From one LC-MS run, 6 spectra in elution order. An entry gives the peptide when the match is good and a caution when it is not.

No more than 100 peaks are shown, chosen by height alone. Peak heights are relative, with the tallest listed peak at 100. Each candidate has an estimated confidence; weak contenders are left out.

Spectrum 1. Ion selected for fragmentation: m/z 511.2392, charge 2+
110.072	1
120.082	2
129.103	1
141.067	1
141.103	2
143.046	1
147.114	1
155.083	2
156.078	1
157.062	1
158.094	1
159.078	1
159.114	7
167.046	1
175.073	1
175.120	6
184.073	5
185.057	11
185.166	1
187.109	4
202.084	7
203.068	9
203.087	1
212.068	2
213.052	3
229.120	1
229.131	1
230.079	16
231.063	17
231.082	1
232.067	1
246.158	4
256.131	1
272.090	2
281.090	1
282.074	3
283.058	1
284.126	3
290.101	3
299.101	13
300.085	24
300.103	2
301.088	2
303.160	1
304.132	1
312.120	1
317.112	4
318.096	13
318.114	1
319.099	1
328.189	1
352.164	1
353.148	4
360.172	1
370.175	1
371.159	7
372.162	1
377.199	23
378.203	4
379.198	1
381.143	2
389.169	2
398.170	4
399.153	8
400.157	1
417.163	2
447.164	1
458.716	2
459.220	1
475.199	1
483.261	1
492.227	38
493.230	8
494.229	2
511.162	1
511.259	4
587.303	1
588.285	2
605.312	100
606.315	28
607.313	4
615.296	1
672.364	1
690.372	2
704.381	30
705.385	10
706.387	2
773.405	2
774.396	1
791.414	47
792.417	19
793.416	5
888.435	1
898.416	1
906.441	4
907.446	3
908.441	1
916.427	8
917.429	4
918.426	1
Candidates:
#1 N[Deamidated]DSVLDMAR (confidence 85%)
#2 NDSVLDMAR as its M+1 isotope (confidence 10%)
Either deamidation, or the instrument picked a heavier isotope.
Molecular formula: C40H68N12O17S
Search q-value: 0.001
Precursor neutral mass: 1020.464 Da
Peaks accounted for for the leading candidate: 158.094 [y_1-NH3], 159.114 [internal SV-CO], 175.120 [y_1], 187.109 [internal SV], 203.068 [a_2], 203.087 [internal MA], 213.052 [b_2-H2O], 229.120 [internal LD], 229.131 [y_2-NH3], 231.063 [b_2], 232.067 [b_2 isotope], 246.158 [y_2], 290.101 [a_3], 300.085 [b_3-H2O], 301.088 [b_3-H2O isotope], 303.160 [y_5++], 318.096 [b_3], 318.114 [internal DMA], 319.099 [b_3 isotope], 328.189 [internal VLD], 360.172 [y_3-NH3], 377.199 [y_3], 378.203 [y_3 isotope], 389.169 [a_4], 399.153 [b_4-H2O], 400.157 [b_4-H2O isotope], 417.163 [b_4], 475.199 [y_4-NH3], 492.227 [y_4], 493.230 [y_4 isotope], 494.229 [y_4 2nd isotope], 587.303 [y_5-H2O], 588.285 [y_5-NH3], 605.312 [y_5], 606.315 [y_5 isotope], 607.313 [y_5 2nd isotope], 704.381 [y_6], 705.385 [y_6 isotope], 706.387 [y_6 2nd isotope], 773.405 [y_7-H2O], 791.414 [y_7], 792.417 [y_7 isotope], 793.416 [y_7 2nd isotope], 888.435 [y_8-H2O], 906.441 [y_8], 907.446 [y_8 isotope], 908.441 [y_8 2nd isotope]

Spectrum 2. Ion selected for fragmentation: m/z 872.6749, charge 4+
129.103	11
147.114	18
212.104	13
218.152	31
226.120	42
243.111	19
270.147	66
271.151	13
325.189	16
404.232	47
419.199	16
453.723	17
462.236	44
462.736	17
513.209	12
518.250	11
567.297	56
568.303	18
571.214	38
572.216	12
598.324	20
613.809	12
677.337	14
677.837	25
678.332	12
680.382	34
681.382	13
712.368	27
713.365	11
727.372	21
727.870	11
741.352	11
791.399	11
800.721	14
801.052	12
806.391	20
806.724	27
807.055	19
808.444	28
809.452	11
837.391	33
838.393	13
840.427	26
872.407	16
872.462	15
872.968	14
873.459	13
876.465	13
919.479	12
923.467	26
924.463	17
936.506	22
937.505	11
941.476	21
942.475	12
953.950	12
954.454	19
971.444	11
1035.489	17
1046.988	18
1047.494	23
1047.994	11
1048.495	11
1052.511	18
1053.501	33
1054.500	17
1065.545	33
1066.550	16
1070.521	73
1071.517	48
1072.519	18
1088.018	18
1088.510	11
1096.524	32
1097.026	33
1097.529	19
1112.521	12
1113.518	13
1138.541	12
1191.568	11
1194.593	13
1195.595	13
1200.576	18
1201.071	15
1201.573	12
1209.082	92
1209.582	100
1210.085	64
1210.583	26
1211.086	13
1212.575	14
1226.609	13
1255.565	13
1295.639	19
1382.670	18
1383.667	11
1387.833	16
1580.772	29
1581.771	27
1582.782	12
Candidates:
#1 VPNSSLNQTEPQVSSSHNPTSTEEQQLYWAK as its M+1 isotope (confidence 98%)
Molecular formula: C149H228N42O55
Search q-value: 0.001
Precursor neutral mass: 3486.670 Da (M+1 peak)
Peaks accounted for: 129.103 [y_1-H2O], 147.114 [y_1], 212.104 [internal PN], 218.152 [y_2], 226.120 [internal PQ], 243.111 [internal NQ], 325.189 [internal PQV], 404.232 [y_3], 567.297 [y_4], 568.303 [y_4 isotope], 598.324 [b_6], 680.382 [y_5], 681.382 [y_5 isotope], 712.368 [b_7], 713.365 [b_7 isotope], 806.391 [y_21+++], 806.724 [y_21+++ isotope], 807.055 [y_21+++ 2nd isotope], 808.444 [y_6], 809.452 [y_6 isotope], 840.427 [b_8], 919.479 [y_7-NH3], 923.467 [b_9-H2O], 924.463 [b_9-H2O isotope], 936.506 [y_7], 937.505 [y_7 isotope], 941.476 [b_9], 942.475 [b_9 isotope], 953.950 [b_18++], 954.454 [b_18++ isotope], 1046.988 [y_18++], 1047.494 [y_18++ isotope], 1047.994 [y_18++ 2nd isotope], 1048.495 [y_18++ 3rd isotope], 1052.511 [b_10-H2O], 1053.501 [b_10-NH3], 1054.500 [b_10-NH3 isotope], 1065.545 [y_8], 1066.550 [y_8 isotope], 1070.521 [b_10], 1071.517 [b_10 isotope], 1072.519 [b_10 2nd isotope], 1088.018 [b_21-NH3++], 1088.510 [b_21-NH3++ isotope], 1096.524 [b_21++], 1097.026 [b_21++ isotope], 1097.529 [b_21++ 2nd isotope], 1138.541 [b_22-NH3++], 1194.593 [y_9], 1195.595 [y_9 isotope], 1200.576 [y_21-NH3++], 1201.071 [y_21-NH3++ isotope], 1201.573 [y_21-NH3++ 2nd isotope], 1209.082 [y_21++], 1209.582 [y_21++ isotope], 1210.085 [y_21++ 2nd isotope], 1210.583 [y_21++ 3rd isotope], 1295.639 [b_12], 1382.670 [y_11], 1383.667 [y_11 isotope], 1580.772 [y_13], 1581.771 [y_13 isotope], 1582.782 [y_13 2nd isotope]

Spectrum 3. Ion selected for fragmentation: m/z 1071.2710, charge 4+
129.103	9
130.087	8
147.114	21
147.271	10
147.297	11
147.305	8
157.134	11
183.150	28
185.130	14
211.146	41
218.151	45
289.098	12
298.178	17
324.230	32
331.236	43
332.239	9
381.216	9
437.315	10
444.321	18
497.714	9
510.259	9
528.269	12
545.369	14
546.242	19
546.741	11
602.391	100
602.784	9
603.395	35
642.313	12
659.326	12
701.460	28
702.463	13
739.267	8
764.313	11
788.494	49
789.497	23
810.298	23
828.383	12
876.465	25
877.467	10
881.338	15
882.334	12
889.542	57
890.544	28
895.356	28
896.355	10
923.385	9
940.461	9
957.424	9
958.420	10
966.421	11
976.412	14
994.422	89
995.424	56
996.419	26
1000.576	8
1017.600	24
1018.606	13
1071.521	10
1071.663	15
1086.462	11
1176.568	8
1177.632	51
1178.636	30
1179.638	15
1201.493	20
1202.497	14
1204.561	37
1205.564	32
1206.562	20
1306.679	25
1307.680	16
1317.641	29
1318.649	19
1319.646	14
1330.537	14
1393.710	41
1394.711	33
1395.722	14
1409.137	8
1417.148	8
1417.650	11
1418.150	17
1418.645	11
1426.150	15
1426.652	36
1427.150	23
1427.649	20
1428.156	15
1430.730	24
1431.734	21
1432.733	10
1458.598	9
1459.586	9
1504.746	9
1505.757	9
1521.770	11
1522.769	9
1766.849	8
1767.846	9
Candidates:
#1 AIASC[Carbamidomethyl]TC[Carbamidomethyl]MVPLLLPLSTENGEEEDEQSEC[Carbamidomethyl]QTSVGTLLAK as its M+1 isotope (confidence 70%)
#2 AIASC[Carbamidomethyl]TC[Carbamidomethyl]MVPLLLPLSTEN[Deamidated]GEEEDEQSEC[Carbamidomethyl]QTSVGTLLAK (confidence 25%)
Either deamidation, or the instrument picked a heavier isotope.
Precursor neutral mass: 4281.055 Da (M+1 peak)
Peaks accounted for for the leading candidate: 129.103 [y_1-H2O], 130.087 [y_1-NH3], 147.114 [y_1], 157.134 [a_2], 183.150 [internal PL-CO], 185.130 [b_2], 211.146 [internal PL], 218.151 [y_2], 289.098 [internal C[Carbamidomethyl]Q], 298.178 [internal PLS], 324.230 [internal PLL], 331.236 [y_3], 332.239 [y_3 isotope], 437.315 [internal PLLL], 444.321 [y_4], 528.269 [internal PLSTE], 545.369 [y_5], 602.391 [y_6], 603.395 [y_6 isotope], 642.313 [internal PLSTEN], 701.460 [y_7], 702.463 [y_7 isotope], 764.313 [b_7], 788.494 [y_8], 789.497 [y_8 isotope], 889.542 [y_9], 890.544 [y_9 isotope], 895.356 [b_8], 896.355 [b_8 isotope], 976.412 [b_9-H2O], 994.422 [b_9], 995.424 [b_9 isotope], 996.419 [b_9 2nd isotope], 1000.576 [y_10-NH3], 1017.600 [y_10], 1018.606 [y_10 isotope], 1176.568 [a_11], 1177.632 [y_11], 1178.636 [y_11 isotope], 1179.638 [y_11 2nd isotope], 1204.561 [b_11], 1205.564 [b_11 isotope], 1206.562 [b_11 2nd isotope], 1306.679 [y_12], 1307.680 [y_12 isotope], 1317.641 [b_12], 1318.649 [b_12 isotope], 1319.646 [b_12 2nd isotope], 1393.710 [y_13], 1394.711 [y_13 isotope], 1395.722 [y_13 2nd isotope], 1417.148 [y_26-H2O++], 1417.650 [y_26-H2O++ isotope], 1418.150 [y_26-H2O++ 2nd isotope], 1418.645 [y_26-H2O++ 3rd isotope], 1426.150 [y_26++], 1426.652 [y_26++ isotope], 1427.150 [y_26++ 2nd isotope], 1427.649 [y_26++ 3rd isotope], 1430.730 [b_13], 1431.734 [b_13 isotope], 1432.733 [b_13 2nd isotope], 1504.746 [y_14-NH3], 1505.757 [y_14-NH3 isotope], 1521.770 [y_14], 1522.769 [y_14 isotope]

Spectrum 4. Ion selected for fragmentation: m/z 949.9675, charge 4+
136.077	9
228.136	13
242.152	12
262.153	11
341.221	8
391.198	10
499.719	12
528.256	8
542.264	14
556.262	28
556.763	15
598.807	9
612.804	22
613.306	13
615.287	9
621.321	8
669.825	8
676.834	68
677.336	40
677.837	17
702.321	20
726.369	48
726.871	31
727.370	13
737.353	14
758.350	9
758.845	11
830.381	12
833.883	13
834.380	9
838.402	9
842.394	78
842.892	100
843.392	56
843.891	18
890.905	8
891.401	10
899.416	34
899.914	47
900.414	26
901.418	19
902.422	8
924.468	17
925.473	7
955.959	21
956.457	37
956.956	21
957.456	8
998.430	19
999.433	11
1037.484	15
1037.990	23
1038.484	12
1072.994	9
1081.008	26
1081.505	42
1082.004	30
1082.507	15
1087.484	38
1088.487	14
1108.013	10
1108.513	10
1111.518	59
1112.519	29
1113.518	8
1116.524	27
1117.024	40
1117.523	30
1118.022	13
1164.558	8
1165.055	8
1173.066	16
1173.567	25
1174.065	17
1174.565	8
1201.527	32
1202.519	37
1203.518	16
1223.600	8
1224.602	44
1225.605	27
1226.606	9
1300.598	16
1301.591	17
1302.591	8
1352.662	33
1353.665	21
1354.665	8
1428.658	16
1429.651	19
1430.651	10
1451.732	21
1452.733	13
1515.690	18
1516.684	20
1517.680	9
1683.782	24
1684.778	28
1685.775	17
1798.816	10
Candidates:
#1 LEEEHVTC[Carbamidomethyl]LLQVLASYINPASGAVNGEAQSSHESR as its M+1 isotope (confidence 99%)
Molecular formula: C160H255N47O58S
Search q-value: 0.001
Precursor neutral mass: 3795.841 Da (M+1 peak)
Peaks accounted for: 136.077 [imm(Y)], 228.136 [internal QV], 242.152 [internal LQ], 262.153 [y_2], 341.221 [internal LQV], 391.198 [y_3], 499.719 [b_8++], 528.256 [y_4], 556.262 [b_9++], 556.763 [b_9++ isotope], 612.804 [b_10++], 613.306 [b_10++ isotope], 615.287 [y_5], 676.834 [b_11++], 677.336 [b_11++ isotope], 677.837 [b_11++ 2nd isotope], 702.321 [y_6], 726.369 [b_12++], 726.871 [b_12++ isotope], 727.370 [b_12++ 2nd isotope], 737.353 [b_6], 758.350 [y_15++], 830.381 [y_7], 833.883 [y_17-NH3++], 834.380 [y_17-NH3++ isotope], 838.402 [b_7], 842.394 [y_17++], 842.892 [y_17++ isotope], 843.392 [y_17++ 2nd isotope], 843.891 [y_17++ 3rd isotope], 890.905 [y_18-NH3++], 891.401 [y_18-NH3++ isotope], 899.416 [y_18++], 899.914 [y_18++ isotope], 900.414 [y_18++ 2nd isotope], 955.959 [y_19++], 956.457 [y_19++ isotope], 956.956 [y_19++ 2nd isotope], 957.456 [y_19++ 3rd isotope], 998.430 [b_8], 999.433 [b_8 isotope], 1037.484 [y_20++], 1037.990 [y_20++ isotope], 1038.484 [y_20++ 2nd isotope], 1081.008 [y_21++], 1081.505 [y_21++ isotope], 1082.004 [y_21++ 2nd isotope], 1082.507 [y_21++ 3rd isotope], 1087.484 [y_10], 1088.487 [y_10 isotope], 1108.013 [y_22-NH3++], 1108.513 [y_22-NH3++ isotope], 1111.518 [b_9], 1112.519 [b_9 isotope], 1113.518 [b_9 2nd isotope], 1116.524 [y_22++], 1117.024 [y_22++ isotope], 1117.523 [y_22++ 2nd isotope], 1118.022 [y_22++ 3rd isotope], 1164.558 [y_23-NH3++], 1165.055 [y_23-NH3++ isotope], 1173.066 [y_23++], 1173.567 [y_23++ isotope], 1174.065 [y_23++ 2nd isotope], 1174.565 [y_23++ 3rd isotope], 1201.527 [y_11], 1224.602 [b_10], 1225.605 [b_10 isotope], 1226.606 [b_10 2nd isotope], 1300.598 [y_12], 1301.591 [y_12 isotope], 1302.591 [y_12 2nd isotope], 1352.662 [b_11], 1353.665 [b_11 isotope], 1354.665 [b_11 2nd isotope], 1428.658 [y_14], 1429.651 [y_14 isotope], 1430.651 [y_14 2nd isotope], 1451.732 [b_12], 1452.733 [b_12 isotope], 1515.690 [y_15], 1516.684 [y_15 isotope], 1517.680 [y_15 2nd isotope], 1683.782 [y_17], 1684.778 [y_17 isotope], 1685.775 [y_17 2nd isotope]

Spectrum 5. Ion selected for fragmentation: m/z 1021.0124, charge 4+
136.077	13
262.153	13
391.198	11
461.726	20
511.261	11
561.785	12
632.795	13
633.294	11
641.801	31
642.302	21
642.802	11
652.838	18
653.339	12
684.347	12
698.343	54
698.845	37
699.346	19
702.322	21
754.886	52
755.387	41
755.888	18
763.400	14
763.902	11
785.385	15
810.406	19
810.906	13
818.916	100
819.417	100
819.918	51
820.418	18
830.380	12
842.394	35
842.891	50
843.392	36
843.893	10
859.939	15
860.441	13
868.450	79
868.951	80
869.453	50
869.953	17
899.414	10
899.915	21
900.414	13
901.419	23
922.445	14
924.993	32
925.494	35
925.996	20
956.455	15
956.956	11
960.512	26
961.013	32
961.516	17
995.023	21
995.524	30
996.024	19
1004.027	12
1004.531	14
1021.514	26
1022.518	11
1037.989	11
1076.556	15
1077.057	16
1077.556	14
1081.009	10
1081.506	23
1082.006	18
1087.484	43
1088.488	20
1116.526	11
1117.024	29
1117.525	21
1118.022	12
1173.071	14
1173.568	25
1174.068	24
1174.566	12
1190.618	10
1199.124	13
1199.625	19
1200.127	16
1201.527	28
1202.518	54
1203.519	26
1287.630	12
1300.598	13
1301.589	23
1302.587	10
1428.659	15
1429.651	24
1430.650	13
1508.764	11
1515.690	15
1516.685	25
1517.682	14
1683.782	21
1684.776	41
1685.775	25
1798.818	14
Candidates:
#1 QRLEEEHVTC[Carbamidomethyl]LLQVLASYINPASGAVN[Deamidated]GEAQSSHESR (confidence 60%)
#2 QRLEEEHVTC[Carbamidomethyl]LLQVLASYINPASGAVNGEAQSSHESR as its M+1 isotope (confidence 40%)
Either deamidation, or the instrument picked a heavier isotope.
Precursor neutral mass: 4080.020 Da
Peaks accounted for for the leading candidate: 136.077 [imm(Y)], 262.153 [y_2], 391.198 [y_3], 461.726 [b_7++], 511.261 [b_8++], 561.785 [b_9++], 632.795 [b_10-H2O++], 633.294 [b_10-H2O++ isotope], 641.801 [b_10++], 642.302 [b_10++ isotope], 642.802 [b_10++ 2nd isotope], 698.343 [b_11++], 698.845 [b_11++ isotope], 699.346 [b_11++ 2nd isotope], 702.322 [y_6], 754.886 [b_12++], 755.387 [b_12++ isotope], 755.888 [b_12++ 2nd isotope], 785.385 [b_6], 810.406 [b_13-NH3++], 810.906 [b_13-NH3++ isotope], 818.916 [b_13++], 819.417 [b_13++ isotope], 819.918 [b_13++ 2nd isotope], 820.418 [b_13++ 3rd isotope], 830.380 [y_7], 842.891 [y_17++], 843.392 [y_17++ isotope], 843.893 [y_17++ 2nd isotope], 859.939 [b_14-NH3++], 860.441 [b_14-NH3++ isotope], 868.450 [b_14++], 868.951 [b_14++ isotope], 869.453 [b_14++ 2nd isotope], 869.953 [b_14++ 3rd isotope], 899.915 [y_18++], 900.414 [y_18++ isotope], 901.419 [y_8], 922.445 [b_7], 924.993 [b_15++], 925.494 [b_15++ isotope], 925.996 [b_15++ 2nd isotope], 956.455 [y_19++], 956.956 [y_19++ isotope], 960.512 [b_16++], 961.013 [b_16++ isotope], 961.516 [b_16++ 2nd isotope], 995.023 [b_17-H2O++], 995.524 [b_17-NH3++], 996.024 [b_17-NH3++ isotope], 1004.027 [b_17++], 1004.531 [b_17++ isotope], 1037.989 [y_20++], 1076.556 [b_18-H2O++], 1077.057 [b_18-H2O++ isotope], 1077.556 [b_18-H2O++ 2nd isotope], 1081.506 [y_21++], 1082.006 [y_21++ isotope], 1087.484 [y_10], 1088.488 [y_10 isotope], 1117.024 [y_22++], 1117.525 [y_22++ isotope], 1118.022 [y_22++ 2nd isotope], 1173.568 [y_23++], 1174.068 [y_23++ isotope], 1174.566 [y_23++ 2nd isotope], 1190.618 [b_20-NH3++], 1199.124 [b_20++], 1199.625 [b_20++ isotope], 1200.127 [b_20++ 2nd isotope], 1202.518 [y_11], 1203.519 [y_11 isotope], 1301.589 [y_12], 1302.587 [y_12 isotope], 1429.651 [y_14], 1430.650 [y_14 isotope], 1508.764 [b_12], 1516.685 [y_15], 1517.682 [y_15 isotope], 1684.776 [y_17], 1685.775 [y_17 isotope], 1798.818 [y_18]

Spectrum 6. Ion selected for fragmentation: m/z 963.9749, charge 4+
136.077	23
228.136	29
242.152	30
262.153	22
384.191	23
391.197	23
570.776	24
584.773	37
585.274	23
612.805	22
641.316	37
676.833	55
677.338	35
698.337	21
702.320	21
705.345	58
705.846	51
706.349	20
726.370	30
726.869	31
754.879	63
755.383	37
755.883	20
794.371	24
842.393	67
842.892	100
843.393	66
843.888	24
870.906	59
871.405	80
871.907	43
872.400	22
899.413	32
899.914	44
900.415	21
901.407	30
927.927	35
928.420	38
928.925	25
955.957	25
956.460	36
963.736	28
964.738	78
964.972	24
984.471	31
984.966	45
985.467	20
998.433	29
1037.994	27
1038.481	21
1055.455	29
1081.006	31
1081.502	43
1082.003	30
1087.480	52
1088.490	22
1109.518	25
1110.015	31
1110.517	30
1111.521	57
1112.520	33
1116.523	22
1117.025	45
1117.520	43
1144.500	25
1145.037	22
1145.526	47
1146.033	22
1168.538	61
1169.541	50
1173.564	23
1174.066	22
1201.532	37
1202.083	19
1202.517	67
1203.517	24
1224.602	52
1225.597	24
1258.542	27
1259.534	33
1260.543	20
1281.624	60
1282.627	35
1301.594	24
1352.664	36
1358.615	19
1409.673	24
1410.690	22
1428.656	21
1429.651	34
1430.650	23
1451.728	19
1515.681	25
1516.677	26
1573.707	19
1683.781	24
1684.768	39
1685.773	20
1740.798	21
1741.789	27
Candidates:
#1 LEEEH[Carbamidomethyl]VTC[Carbamidomethyl]LLQVLASYINPASGAVNGEAQSSHESR (confidence 25%)
#2 LEE[Carbamidomethyl]EHVTC[Carbamidomethyl]LLQVLASYINPASGAVNGEAQSSHESR (confidence 15%)
#3 LEEE[Carbamidomethyl]HVTC[Carbamidomethyl]LLQVLASYINPASGAVNGEAQSSHESR (confidence 15%)
#4 LE[Carbamidomethyl]EEHVTC[Carbamidomethyl]LLQVLASYINPASGAVNGEAQSSHESR (confidence 15%)
#5 something else (confidence 30%)
Localization is not certain.
Precursor neutral mass: 3851.870 Da
Peaks accounted for for the leading candidate: 136.077 [imm(Y)], 228.136 [internal GAV], 262.153 [y_2], 384.191 [internal PASGA], 391.197 [y_3], 584.773 [b_9++], 585.274 [b_9++ isotope], 641.316 [b_10++], 702.320 [y_6], 705.345 [b_11++], 705.846 [b_11++ isotope], 706.349 [b_11++ 2nd isotope], 754.879 [b_12++], 755.383 [b_12++ isotope], 755.883 [b_12++ 2nd isotope], 794.371 [b_6], 842.393 [y_17++], 842.892 [y_17++ isotope], 843.393 [y_17++ 2nd isotope], 843.888 [y_17++ 3rd isotope], 899.413 [y_18++], 899.914 [y_18++ isotope], 900.415 [y_18++ 2nd isotope], 955.957 [y_19++], 956.460 [y_19++ isotope], 1055.455 [b_8], 1081.006 [y_21++], 1081.502 [y_21++ isotope], 1082.003 [y_21++ 2nd isotope], 1087.480 [y_10], 1088.490 [y_10 isotope], 1116.523 [y_22++], 1117.025 [y_22++ isotope], 1117.520 [y_22++ 2nd isotope], 1168.538 [b_9], 1169.541 [b_9 isotope], 1201.532 [y_11], 1281.624 [b_10], 1282.627 [b_10 isotope], 1409.673 [b_11], 1428.656 [y_14], 1429.651 [y_14 isotope], 1430.650 [y_14 2nd isotope], 1515.681 [y_15], 1516.677 [y_15 isotope], 1683.781 [y_17]

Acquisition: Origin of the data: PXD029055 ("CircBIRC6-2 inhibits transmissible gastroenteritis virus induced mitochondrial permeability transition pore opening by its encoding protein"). This one is from Sus scrofa domesticus. Experimental condition: strain: IPEC-J2; material: cells; genotype: overexpression of Flag-BIRC6-236aa; treatment: TGEV infection; dose: 1 MOI; time: 12 h after infection. For digestion, trypsin was used. Fragment spectra were generated by HCD and measured on Orbitrap Fusion Lumos.